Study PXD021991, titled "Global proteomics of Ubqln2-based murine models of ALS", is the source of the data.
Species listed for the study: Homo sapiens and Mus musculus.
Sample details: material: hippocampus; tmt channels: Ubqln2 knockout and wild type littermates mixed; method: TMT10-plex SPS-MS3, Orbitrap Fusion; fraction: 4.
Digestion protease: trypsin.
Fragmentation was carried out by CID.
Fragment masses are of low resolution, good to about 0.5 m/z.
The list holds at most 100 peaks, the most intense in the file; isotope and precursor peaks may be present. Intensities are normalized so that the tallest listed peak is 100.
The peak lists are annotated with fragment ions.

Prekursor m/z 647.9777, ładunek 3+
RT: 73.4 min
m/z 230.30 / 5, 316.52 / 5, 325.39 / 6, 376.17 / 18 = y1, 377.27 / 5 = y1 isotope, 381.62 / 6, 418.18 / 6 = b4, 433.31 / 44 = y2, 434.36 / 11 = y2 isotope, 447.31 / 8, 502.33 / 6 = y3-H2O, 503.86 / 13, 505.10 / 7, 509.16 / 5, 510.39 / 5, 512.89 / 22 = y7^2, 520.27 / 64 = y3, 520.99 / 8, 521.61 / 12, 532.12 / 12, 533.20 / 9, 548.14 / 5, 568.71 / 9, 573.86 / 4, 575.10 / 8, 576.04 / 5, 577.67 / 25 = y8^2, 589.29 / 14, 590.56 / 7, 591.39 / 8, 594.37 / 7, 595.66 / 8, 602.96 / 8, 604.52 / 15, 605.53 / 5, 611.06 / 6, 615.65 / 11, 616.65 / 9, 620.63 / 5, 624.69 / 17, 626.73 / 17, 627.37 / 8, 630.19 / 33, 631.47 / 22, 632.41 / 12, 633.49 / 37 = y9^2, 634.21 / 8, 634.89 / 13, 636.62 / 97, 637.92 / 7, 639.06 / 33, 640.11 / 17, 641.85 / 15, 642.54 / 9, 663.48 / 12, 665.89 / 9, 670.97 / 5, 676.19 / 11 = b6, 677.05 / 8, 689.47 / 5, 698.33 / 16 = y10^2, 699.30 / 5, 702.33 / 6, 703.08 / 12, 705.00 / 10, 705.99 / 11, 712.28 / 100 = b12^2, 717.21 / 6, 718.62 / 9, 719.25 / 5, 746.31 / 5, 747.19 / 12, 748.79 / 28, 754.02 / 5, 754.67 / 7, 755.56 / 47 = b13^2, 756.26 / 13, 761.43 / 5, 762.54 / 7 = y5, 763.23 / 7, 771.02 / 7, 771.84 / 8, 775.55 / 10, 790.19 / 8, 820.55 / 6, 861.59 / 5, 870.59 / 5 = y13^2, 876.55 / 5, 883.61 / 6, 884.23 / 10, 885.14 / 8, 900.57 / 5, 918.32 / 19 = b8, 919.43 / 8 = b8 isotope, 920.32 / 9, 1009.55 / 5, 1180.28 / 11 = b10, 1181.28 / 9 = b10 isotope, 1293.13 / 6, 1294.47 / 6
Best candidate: TTTNEELEDM[Oxidation]LESGK[TMT6plex]
ID confidence: high
Chemical formula: C76[13C]4H133N18[15N]O34S; Bond coverage: 10 of 14; Observed mass: 1940.911 Da